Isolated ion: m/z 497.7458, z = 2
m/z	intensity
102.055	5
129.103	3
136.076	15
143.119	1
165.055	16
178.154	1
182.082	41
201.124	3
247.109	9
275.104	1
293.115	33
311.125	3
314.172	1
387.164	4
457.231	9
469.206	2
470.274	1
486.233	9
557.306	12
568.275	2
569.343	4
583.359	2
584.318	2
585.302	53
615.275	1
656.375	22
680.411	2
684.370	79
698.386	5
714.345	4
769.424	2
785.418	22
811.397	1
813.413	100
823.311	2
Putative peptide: DDRVVVEY
Probability: 0.99
Modified residues: none
Calculated monoisotopic mass: 993.4767 Da
Matched intensity: 85%
Bonds covered: 5 of 7
Taxon: Homo sapiens
Fragment assignments:
102.055	5	Imm-E
129.103	3	unassigned
136.076	15	Imm-Y
143.119	1	unassigned
165.055	16	unassigned
178.154	1	unassigned
182.082	41	y1
201.124	3	unassigned
247.109	9	unassigned
275.104	1	unassigned
293.115	33	y2-H2O
311.125	3	y2
314.172	1	unassigned
387.164	4	b3
457.231	9	unassigned
469.206	2	b4-NH3
470.274	1	int DRVV
486.233	9	b4
557.306	12	a5
568.275	2	b5-NH3
569.343	4	unassigned
583.359	2	unassigned
584.318	2	unassigned
585.302	53	b5
615.275	1	unassigned
656.375	22	a6
680.411	2	unassigned
684.370	79	b6
698.386	5	unassigned
714.345	4	unassigned
769.424	2	unassigned
785.418	22	a7
811.397	1	unassigned
813.413	100	b7
823.311	2	unassigned

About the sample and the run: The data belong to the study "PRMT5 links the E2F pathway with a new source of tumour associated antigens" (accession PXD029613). The sample was sourced from Homo sapiens. Note that the peptides were measured with no protease digestion. The instrument in this experiment was Orbitrap Fusion Lumos.